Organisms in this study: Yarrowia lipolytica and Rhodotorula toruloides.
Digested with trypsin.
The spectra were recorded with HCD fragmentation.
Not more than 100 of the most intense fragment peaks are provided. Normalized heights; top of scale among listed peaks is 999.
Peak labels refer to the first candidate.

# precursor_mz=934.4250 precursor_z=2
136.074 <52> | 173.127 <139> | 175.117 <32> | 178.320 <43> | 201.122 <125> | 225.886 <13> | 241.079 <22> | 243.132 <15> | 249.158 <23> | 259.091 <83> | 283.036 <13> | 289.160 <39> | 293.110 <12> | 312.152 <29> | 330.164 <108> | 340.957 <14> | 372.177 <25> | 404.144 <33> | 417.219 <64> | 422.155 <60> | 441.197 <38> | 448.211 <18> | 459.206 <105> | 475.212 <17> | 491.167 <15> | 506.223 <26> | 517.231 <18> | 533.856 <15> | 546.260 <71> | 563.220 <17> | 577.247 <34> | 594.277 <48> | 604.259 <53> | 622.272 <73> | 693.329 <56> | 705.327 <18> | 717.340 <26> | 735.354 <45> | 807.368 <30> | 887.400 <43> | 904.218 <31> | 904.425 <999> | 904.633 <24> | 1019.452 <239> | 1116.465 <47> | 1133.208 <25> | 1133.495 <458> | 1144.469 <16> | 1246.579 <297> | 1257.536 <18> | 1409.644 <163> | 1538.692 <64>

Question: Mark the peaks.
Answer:
175.117,y1
289.160,y2
417.219,y3
546.260,y4
693.329,y5
807.368,y6
904.425,y7
1019.452,y8
1133.495,y9
1246.579,y10
1409.644,y11
705.327,y11++
1538.692,y12
201.122,b2
330.164,b3
459.206,b4
622.272,b5
735.354,b6
887.400,y7-NH3
1116.465,y9-NH3
312.152,b3-H2O
441.197,b4-H2O
604.259,b5-H2O
717.340,b6-H2O
173.127,a2
594.277,a5
241.079,int(EE-H2O)
243.132,int(LE)
259.091,int(EE)
293.110,int(EY)
372.177,int(LEE)
404.144,int(EEY-H2O)
422.155,int(EEY)
506.223,int(YLND)
136.074,Y immonium

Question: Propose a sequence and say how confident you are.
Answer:
1. SLEEYLNDPNFEQNR (confident, 99%)